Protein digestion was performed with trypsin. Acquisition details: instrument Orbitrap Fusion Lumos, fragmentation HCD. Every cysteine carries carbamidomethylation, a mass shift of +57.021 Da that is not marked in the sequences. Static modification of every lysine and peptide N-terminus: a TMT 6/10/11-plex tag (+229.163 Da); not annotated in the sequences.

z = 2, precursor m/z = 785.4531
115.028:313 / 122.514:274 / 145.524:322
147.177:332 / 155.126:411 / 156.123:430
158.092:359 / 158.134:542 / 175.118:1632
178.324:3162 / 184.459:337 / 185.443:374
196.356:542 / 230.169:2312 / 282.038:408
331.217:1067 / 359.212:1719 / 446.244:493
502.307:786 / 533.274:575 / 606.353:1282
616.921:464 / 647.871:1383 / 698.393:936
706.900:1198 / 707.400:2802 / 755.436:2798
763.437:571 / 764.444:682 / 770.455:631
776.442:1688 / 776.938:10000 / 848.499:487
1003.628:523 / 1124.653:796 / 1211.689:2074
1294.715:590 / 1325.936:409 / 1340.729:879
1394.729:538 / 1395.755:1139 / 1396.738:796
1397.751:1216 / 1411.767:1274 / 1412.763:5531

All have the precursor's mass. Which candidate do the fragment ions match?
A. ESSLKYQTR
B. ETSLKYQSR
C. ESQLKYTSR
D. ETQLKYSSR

It is A, ESSLKYQTR.

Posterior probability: 99%
Matched peaks: 175.118: y1, 1124.653: y7, 1211.689: y8, 606.353: y8 2+, 359.212: b1, 446.244: b2, 533.274: b3, 1003.628: b5, 502.307: b5 2+, 1294.715: b7, 647.871: b7 2+, 698.393: b8 2+, 158.092: y1-NH3, 331.217: a1, 776.442: p-H2O 2+, 776.938: p-NH3 2+, 230.169: tag ion